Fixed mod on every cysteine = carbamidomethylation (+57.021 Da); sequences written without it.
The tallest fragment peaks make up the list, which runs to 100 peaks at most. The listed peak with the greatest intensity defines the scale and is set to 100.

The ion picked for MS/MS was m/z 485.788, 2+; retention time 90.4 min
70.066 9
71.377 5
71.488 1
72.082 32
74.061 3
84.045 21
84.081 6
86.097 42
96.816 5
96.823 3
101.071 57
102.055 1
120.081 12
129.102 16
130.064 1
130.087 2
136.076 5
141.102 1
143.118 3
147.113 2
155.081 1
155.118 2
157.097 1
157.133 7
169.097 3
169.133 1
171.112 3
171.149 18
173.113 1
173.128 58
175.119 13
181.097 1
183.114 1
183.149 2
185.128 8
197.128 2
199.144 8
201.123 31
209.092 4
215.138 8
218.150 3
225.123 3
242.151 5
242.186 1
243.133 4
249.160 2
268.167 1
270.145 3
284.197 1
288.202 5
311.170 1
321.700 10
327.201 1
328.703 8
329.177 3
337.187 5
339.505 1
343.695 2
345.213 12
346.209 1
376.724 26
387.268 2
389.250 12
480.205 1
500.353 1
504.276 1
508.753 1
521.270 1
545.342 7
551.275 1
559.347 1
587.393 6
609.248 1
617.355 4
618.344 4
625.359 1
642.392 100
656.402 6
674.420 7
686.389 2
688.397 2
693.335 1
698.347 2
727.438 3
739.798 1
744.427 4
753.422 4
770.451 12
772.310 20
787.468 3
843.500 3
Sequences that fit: {"SLQPGVTLR": 0.99}
PTMs: none
Formula: C42H75N13O13
Theoretical neutral mass: 969.5607 Da
Explained intensity: 67%
Neutral mass: 969.561 Da
Assignments: 70.066 Imm-P; 72.082 Imm-V; 74.061 Imm-T; 84.045 Imm-Q-NH3; 86.097 Imm-L/I; 101.071 Imm-Q; 129.102 int GV-CO; 155.081 int PG; 157.097 int GV; 173.128 a2; 175.119 y1; 183.114 b2-H2O; 197.128 int TL-H2O; 201.123 b2; 215.138 int TL; 242.151 int LQ; 288.202 y2; 311.170 b3-H2O; 321.700 y6(2+); 376.724 y7-H2O(2+); 389.250 y3; 545.342 y5; 642.392 y6; 753.422 y7-NH3; 770.451 y7

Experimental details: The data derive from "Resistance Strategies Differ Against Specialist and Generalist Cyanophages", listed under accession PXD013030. Conditions of this sample: organism: Synechococcus; treatment: uninfected. The protein sample was treated with trypsin for digestion. Which instrument and fragmentation? Q Exactive and HCD.